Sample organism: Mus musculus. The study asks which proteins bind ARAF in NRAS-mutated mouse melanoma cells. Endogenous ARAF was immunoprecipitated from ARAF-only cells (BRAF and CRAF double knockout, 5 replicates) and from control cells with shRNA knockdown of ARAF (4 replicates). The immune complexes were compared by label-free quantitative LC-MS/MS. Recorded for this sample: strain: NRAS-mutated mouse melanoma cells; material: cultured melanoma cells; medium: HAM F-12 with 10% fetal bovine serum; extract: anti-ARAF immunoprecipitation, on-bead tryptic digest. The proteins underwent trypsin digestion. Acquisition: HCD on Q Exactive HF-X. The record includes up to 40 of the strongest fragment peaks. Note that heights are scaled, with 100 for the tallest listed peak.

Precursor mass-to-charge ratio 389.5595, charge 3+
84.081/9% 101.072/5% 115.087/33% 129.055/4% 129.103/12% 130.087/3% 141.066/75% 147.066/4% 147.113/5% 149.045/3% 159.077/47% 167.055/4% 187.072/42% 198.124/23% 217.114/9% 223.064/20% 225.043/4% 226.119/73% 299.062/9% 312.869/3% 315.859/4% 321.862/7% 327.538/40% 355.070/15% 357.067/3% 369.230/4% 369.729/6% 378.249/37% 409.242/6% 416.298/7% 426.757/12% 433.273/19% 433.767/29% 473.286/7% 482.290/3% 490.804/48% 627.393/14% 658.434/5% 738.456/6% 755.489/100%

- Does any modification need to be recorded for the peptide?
  No modification to report.

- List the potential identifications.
  ADPQPNKIRK (very strong)

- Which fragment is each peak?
  84.08 = imm(K-NH3); 101.07 = imm(Q); 129.10 = y1-H2O; 130.09 = y1-NH3; 147.11 = y1; 159.08 = a2; 187.07 = b2; 198.12 = int(PQ-CO); 226.12 = int(PQ); 327.54 = y8 3+; 378.25 = y6 2+; 416.30 = y3; 433.77 = y7-NH3 2+; 482.29 = y8-NH3 2+; 490.80 = y8 2+; 658.43 = y5; 738.46 = y6-NH3; 755.49 = y6